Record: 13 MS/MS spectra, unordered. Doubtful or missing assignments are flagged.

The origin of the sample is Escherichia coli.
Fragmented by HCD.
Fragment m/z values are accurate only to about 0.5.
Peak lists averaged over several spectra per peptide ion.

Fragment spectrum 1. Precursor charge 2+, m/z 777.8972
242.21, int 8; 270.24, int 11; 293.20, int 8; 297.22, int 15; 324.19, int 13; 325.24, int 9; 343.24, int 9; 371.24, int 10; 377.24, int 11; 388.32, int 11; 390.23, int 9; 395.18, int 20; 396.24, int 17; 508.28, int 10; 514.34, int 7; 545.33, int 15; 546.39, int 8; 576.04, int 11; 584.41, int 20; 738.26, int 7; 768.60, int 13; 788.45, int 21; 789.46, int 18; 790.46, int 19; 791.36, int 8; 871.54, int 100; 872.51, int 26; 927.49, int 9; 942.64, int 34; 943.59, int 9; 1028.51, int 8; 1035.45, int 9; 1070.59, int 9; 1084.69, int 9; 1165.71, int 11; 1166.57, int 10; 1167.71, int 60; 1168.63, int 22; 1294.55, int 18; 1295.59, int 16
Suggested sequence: NTGN[Deamidated]PQAPGTLIGASR
P(correct): 70%
Other possibilities: N[Deamidated]TGNPQAPGTLIGASR [20%]
Same sequence; the site is what is uncertain.
Ions assigned, assuming the first:
y9	871.54
y12	1167.71
y10	942.64
y9 M+1	872.51
y12 M+1	1168.63
y12^2	584.41
b4	388.32
b12	1165.71
b4-17	371.24
y10 M+1	943.59
y4	390.23
y11	1070.59

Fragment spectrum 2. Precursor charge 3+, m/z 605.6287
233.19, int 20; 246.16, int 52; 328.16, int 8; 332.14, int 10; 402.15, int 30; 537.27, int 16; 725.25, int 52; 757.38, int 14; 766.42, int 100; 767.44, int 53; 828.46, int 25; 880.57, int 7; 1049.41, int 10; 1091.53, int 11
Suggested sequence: C[Carbamidomethyl]LGAYC[Carbamidomethyl]PNILFPYAR
P(correct): 90%
Other possibilities: -
Explained intensity: 77% | Residues whose order the peaks leave open: C1-A4, Y5-C6, P7-I9, L10-Y13, A14-R15
Ions assigned:
y6	766.42
y6 M+1	767.44
y2	246.16
b6	725.25
b4	402.15
a5 or y9-17^2	537.27
b9	1049.41

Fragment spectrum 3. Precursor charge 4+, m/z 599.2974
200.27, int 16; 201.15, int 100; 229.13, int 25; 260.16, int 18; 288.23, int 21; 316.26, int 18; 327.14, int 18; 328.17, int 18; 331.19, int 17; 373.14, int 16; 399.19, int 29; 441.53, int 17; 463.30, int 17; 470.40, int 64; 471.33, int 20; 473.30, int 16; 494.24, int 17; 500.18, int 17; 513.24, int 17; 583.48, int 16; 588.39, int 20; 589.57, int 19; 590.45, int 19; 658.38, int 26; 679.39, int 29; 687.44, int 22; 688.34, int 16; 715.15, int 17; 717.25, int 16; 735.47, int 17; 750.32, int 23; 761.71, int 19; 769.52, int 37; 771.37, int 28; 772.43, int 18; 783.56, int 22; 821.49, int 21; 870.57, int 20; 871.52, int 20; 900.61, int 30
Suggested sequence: AQQAMQLMQESN[Deamidated]YTDALPLLK
P(correct): 99%
Other possibilities: -
Explained intensity: 31% | Residues whose order the peaks leave open: A1-A4, M5-Q6, M8-Y13, D15-A16, P18-L19, L20-K21
Ions assigned:
y4	470.40
y7	769.52
b4	399.19
b7	771.37
b6	658.38
y4 M+1	471.33
y8	870.57
y2	260.16
b5-17	513.24
b2 or b4^2	200.27
y5	583.48

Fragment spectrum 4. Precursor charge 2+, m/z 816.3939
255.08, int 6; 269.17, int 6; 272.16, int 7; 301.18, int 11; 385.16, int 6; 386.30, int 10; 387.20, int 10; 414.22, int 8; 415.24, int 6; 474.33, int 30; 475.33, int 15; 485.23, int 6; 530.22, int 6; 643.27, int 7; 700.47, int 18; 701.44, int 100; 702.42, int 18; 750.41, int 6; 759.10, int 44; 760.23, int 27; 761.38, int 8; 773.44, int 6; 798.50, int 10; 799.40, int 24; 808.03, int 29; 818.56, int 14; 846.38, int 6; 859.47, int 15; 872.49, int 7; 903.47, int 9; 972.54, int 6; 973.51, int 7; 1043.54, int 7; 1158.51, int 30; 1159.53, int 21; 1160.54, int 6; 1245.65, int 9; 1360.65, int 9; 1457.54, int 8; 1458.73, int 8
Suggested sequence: DRDC[Carbamidomethyl]LIVGGGDVAER
P(correct): 99%
Other possibilities: -
Explained intensity: 40% | Residues whose order the peaks leave open: C4-L5, V12-E14
Ions assigned:
y14^2	759.10
b11	1158.51
y4	474.33
b11 M+1	1159.53
y9	859.47
b3	387.20
y12	1245.65
y13	1360.65
b14 M+1	1458.73
b14	1457.54
b2	272.16
b5-17	643.27
b7	872.49
b10	1043.54
b4-17	530.22
b6	773.44
b2-17	255.08
y10	972.54

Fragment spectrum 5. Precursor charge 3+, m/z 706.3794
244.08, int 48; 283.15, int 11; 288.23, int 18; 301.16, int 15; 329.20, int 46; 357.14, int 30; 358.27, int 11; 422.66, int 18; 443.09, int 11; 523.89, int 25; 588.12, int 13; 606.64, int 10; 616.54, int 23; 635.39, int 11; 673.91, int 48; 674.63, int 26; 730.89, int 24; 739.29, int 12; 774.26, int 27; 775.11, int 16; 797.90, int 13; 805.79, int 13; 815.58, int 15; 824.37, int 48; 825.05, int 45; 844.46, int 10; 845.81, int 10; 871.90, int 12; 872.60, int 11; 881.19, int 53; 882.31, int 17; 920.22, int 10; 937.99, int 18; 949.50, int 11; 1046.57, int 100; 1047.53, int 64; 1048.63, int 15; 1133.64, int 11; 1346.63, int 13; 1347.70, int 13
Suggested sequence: AGDIITSLN[Deamidated]GKPLNSFAELR
P(correct): 95%
Other possibilities: -
Explained intensity: 68% | Residues whose order the peaks leave open: A1-D3, L13-S15, F16-E18, L19-R20
Ions assigned:
y9	1046.57
y9 M+1	1047.53
y16^2	881.19
b3	244.08
y12^2	673.91
y15^2	824.37
a4	329.20
b4	357.14
y14^2	774.26
y9^2	523.89
y13^2	730.89
y11^2	616.54
y17^2	937.99
y2	288.23
b16^2 or y15-18^2	815.58
y10^2	588.12
y12	1346.63
y12 M+1	1347.70
y5	635.39
y8	949.50

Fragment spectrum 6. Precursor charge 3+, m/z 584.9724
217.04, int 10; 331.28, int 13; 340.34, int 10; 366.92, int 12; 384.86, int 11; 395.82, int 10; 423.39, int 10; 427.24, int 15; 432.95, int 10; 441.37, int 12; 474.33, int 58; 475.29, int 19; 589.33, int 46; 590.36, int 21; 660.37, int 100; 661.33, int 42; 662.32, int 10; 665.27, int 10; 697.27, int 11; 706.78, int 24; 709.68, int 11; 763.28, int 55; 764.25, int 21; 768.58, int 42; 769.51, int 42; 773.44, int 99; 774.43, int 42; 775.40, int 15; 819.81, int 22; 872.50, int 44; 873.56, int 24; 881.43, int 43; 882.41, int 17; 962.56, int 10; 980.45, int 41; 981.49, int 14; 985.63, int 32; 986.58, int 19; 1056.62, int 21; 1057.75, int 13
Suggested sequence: NTTQN[Deamidated]HALVLADWLR
P(correct): 95%
Other possibilities: N[Deamidated]TTQNHALVLADWLR [5%]
Same sequence; the site is what is uncertain.
Explained intensity: 71% | Residues whose order the peaks leave open: T2-H6, W13-R15
Ions assigned, assuming the first:
y5	660.37
y6	773.44
y3	474.33
y4	589.33
y7	872.50
b8	881.43
y6 M+1	774.43
y5 M+1	661.33
b9	980.45
y8	985.63
y7 M+1	873.56
y14^2	819.81
y4 M+1	590.36
y9	1056.62
y8 M+1	986.58
y3 M+1	475.29
b8 M+1	882.41
b4-18	427.24
b9 M+1	981.49
y9 M+1	1057.75
b8^2	441.37
b6	697.27
b7^2	384.86

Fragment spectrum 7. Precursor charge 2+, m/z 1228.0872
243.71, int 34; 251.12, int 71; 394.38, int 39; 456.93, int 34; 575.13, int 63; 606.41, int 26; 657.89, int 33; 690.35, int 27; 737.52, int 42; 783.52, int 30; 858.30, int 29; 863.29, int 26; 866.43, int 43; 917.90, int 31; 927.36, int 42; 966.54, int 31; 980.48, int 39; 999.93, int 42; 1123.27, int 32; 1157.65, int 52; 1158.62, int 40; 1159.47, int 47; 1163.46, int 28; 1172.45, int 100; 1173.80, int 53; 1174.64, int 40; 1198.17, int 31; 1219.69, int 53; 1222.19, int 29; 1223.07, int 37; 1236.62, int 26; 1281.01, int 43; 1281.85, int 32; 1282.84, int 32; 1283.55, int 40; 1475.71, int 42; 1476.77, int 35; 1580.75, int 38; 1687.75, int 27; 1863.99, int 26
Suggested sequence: IPGVSAPENN[Deamidated]GTGSHDLAMNFGIR
P(correct): 85%
Other possibilities: -
Explained intensity: 23% | Residues whose order the peaks leave open: I1-P2, G3-P7, E8-N10, G11-S14, H15-A18, N20-R24
Ions assigned:
y10	1173.80
y14	1475.71
y6	737.52
y10 M+1	1174.64
b10	980.48
y14 M+1	1476.77
y22^2	1123.27
y17^2	917.90
y16-17	1687.75
y5	606.41

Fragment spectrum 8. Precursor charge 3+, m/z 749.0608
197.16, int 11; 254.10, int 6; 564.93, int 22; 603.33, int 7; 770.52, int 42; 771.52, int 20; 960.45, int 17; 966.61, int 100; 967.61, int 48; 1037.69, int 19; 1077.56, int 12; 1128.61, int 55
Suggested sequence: MTDSNTQLSVMAPVGAALLGLR
P(correct): 60%
Other possibilities: -
Ions assigned:
y10	966.61
y10 M+1	967.61
y8	770.52
y8 M+1	771.52
y11	1037.69
b9-18	960.45
b10	1077.56

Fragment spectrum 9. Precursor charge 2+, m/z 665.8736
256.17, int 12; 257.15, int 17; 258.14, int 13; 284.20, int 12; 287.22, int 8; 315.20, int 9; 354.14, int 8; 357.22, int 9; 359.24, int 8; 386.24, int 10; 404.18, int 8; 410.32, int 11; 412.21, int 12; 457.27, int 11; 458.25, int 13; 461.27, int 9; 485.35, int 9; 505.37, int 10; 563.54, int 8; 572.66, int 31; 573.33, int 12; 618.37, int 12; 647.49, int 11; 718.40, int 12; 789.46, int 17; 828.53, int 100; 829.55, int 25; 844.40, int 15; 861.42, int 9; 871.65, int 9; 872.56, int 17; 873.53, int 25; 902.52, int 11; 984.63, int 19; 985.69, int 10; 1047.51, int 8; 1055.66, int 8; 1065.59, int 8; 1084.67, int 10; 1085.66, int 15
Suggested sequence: GMSAGVPILGTVTK
P(correct): 90%
Other possibilities: -
Explained intensity: 35% | Residues whose order the peaks leave open: G1-A4, P7-I8, G10-K14
Ions assigned:
y8	828.53
y8 M+1	829.55
y10	984.63
y6	618.37
y10 M+1	985.69
y5	505.37
b5-18	386.24
b12-18	1065.59
b5	404.18

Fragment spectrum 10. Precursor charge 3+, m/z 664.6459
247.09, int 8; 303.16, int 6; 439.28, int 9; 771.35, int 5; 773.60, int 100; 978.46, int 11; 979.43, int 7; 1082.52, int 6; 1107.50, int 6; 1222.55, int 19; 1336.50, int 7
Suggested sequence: DIFAPLIDEHAYSDEEK
P(correct): 90%
Other possibilities: -
Explained intensity: 77% | Residues whose order the peaks leave open: D1-A4, P5-D8, H10-K17
Ions assigned:
y13^2	773.60
y10 or b11	1222.55
y8	978.46
y8 M+1	979.43
y9	1107.50

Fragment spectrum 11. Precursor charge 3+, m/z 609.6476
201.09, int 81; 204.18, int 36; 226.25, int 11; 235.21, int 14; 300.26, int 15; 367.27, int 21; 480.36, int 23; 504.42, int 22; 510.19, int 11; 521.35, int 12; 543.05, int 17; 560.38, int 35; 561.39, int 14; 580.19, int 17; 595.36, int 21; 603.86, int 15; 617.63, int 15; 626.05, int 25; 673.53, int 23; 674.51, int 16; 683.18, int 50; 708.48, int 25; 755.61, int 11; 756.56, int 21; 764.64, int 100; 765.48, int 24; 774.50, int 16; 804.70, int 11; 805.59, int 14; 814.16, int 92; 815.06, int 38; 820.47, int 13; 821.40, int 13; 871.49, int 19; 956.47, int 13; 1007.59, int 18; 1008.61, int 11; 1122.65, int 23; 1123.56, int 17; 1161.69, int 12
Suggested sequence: AEVYNKDGNKLDLYGK
P(correct): 99%
Other possibilities: -
Explained intensity: 69% | Residues whose order the peaks leave open: A1-E2, G8-K10, G15-K16
Ions assigned:
y13^2	764.64
y14^2	814.16
b2	201.09
y12^2	683.18
y2	204.18
b10^2	560.38
y11^2	626.05
y6	708.48
y4	480.36
y10	1122.65
y9^2	504.42
y3	367.27
y5	595.36
y9	1007.59
y10 M+1	1123.56
y14^3	543.05
b3	300.26
precursor-18^3	603.86
b7	820.47
y13-18^2	755.61
y9 M+1	1008.61
y13^3	510.19

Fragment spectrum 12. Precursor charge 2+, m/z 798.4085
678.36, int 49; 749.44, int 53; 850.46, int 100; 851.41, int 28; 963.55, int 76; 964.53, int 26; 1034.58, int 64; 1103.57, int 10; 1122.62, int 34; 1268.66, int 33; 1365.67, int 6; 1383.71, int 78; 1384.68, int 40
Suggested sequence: LVDFSALTAGLDMSR
P(correct): 99%
Other possibilities: -
Explained intensity: 94% | Residues whose order the peaks leave open: L1-V2, F4-S5, G10-R15
Ions assigned:
y8	850.46
y13	1383.71
y9	963.55
y10	1034.58
y7	749.44
y6	678.36
y13 M+1	1384.68
y12	1268.66
y8 M+1	851.41
y9 M+1	964.53
y11-18	1103.57
y13-18	1365.67

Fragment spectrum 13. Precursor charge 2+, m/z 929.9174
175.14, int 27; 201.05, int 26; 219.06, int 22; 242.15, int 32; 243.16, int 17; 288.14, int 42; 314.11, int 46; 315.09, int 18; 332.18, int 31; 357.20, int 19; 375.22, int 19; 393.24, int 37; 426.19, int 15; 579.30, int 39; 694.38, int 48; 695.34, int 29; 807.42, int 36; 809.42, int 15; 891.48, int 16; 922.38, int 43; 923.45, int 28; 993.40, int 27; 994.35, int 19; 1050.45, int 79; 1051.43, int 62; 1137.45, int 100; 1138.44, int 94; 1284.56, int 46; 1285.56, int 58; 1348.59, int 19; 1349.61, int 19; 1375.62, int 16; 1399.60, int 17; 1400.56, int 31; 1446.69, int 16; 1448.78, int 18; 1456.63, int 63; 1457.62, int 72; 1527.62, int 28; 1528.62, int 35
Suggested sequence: MSLAGDFSGADIDADAFR
P(correct): 99%
Other possibilities: -
Explained intensity: 65% | Residues whose order the peaks leave open: M1-S2, A14-D15, A16-F17
Ions assigned:
y11	1137.45
y10	1050.45
y14 M+1	1457.62
y14	1456.63
y10 M+1	1051.43
y6	694.38
b3-18	314.11
y12	1284.56
y8	922.38
y5	579.30
y3	393.24
y7	807.42
b3	332.18
y8 M+1	923.45
y15	1527.62
y1	175.14
y9	993.40
b2-18	201.05
b2	219.06
a4 or y3-18	375.22
y9 M+1	994.35
y13	1399.60
b8	809.42